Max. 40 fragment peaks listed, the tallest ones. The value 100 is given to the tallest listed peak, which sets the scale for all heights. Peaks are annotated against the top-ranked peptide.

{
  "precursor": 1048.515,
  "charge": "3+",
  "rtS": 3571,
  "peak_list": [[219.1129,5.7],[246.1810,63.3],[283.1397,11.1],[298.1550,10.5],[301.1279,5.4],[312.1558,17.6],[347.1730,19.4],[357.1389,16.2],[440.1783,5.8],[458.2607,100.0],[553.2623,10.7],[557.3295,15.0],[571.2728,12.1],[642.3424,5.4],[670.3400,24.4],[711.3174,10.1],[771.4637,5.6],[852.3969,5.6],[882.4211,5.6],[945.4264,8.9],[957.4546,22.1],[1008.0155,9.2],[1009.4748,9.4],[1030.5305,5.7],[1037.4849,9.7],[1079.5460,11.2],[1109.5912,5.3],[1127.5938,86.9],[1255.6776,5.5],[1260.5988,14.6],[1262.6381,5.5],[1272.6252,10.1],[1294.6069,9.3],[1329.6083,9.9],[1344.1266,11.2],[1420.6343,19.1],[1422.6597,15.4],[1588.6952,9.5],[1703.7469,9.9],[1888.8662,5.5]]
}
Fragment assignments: b2 at 219.1129 | y2 at 246.1810 | int. PAN at 283.1397 | int. NW at 301.1279 | int. VPD at 312.1558 | b3 at 347.1730 | int. PGSD at 357.1389 | y4 at 458.2607 | y5 at 557.3295 | int. PGSDTI at 571.2728 | y7 at 771.4637 | b8-H2O at 957.4546 | y10 at 1030.5305 | y11-H2O at 1109.5912 | y11 at 1127.5938 | y12 at 1255.6776 | b11 at 1260.5988 | b12 at 1420.6343 | b16 at 1888.8662
Call: AFQFTDKHGEVC(+57.02)PANWKPGSDTIVPDVK, probability 0.90
Formula: C141H211N37O43S
Calculated mass: 3142.5182 Da
Bond coverage: 11 of 27
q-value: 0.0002
Source protein: Thioredoxin peroxidase (DPMN_083120, A0A9D4BHY5)
Stretches of unproven order: A1-F2, F4-V11, P13-W16, G19-D21, T22-I23, P25-D26, V27-K28

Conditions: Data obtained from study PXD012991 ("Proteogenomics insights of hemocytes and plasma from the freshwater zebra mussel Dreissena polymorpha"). The sample under study is from Dreissena polymorpha. Proteolysis was carried out with trypsin. The instrument in this experiment was Q Exactive.